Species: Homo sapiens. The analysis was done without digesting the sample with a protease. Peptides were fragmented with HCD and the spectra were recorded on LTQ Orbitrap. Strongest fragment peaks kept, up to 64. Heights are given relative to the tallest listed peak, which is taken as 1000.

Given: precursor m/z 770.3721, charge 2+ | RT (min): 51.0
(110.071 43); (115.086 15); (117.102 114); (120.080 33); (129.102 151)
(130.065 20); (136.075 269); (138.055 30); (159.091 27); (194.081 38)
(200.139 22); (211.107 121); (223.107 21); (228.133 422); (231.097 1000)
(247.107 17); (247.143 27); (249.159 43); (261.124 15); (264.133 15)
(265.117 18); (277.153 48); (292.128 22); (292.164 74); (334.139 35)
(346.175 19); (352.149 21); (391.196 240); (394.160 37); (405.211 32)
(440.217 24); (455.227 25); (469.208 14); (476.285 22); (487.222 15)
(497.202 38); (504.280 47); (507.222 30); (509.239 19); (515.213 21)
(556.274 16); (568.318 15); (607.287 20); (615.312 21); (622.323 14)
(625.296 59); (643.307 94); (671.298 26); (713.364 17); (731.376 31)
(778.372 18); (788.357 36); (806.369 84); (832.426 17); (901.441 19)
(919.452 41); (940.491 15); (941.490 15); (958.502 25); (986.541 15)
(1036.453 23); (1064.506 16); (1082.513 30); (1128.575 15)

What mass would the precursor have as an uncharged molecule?
1538.730 Da. Working: subtract the proton mass 1.00728 from the m/z, then multiply by 2.

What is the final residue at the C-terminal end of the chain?
D, that is, aspartate.

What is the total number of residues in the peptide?
12 amino acid residues.

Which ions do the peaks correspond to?
| m/z | ion |
|---|---|
| 136.075 | imm(Y) |
| 200.139 | a2 |
| 211.107 | b2-NH3 |
| 228.133 | b2 |
| 231.097 | y2 |
| 247.107 | int YT-H2O |
| 249.159 | int YI-CO |
| 261.124 | int YP |
| 264.133 | int QY-CO |
| 265.117 | int YT |
| 277.153 | int YI |
| 292.128 | int QY |
| 292.164 | int YK |
| 334.139 | int YTS-H2O |
| 352.149 | int YTS |
| 391.196 | b3 |
| 394.160 | y3 |
| 405.211 | int QYI |
| 440.217 | int YIY |
| 455.227 | int YKY |
| 476.285 | a4 |
| 504.280 | b4 |
| 515.213 | int YTSY |
| 556.274 | int YKYT |
| 940.491 | b7-H2O |
| 941.490 | b7-H2O+i |
| 958.502 | b7 |
| 1036.453 | y8 |
| 1128.575 | b9-H2O |

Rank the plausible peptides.
VQYIYKYTSYPD (prob. 99%)

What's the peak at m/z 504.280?
The annotation at m/z 504.280 is b4, which stands for the first 4 residues (VQYI), charge 1+.

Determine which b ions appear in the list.
b2, b3, b4 and b7.

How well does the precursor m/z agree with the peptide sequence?
The calculated value is m/z 770.3719, and the resulting error is +0.2 ppm.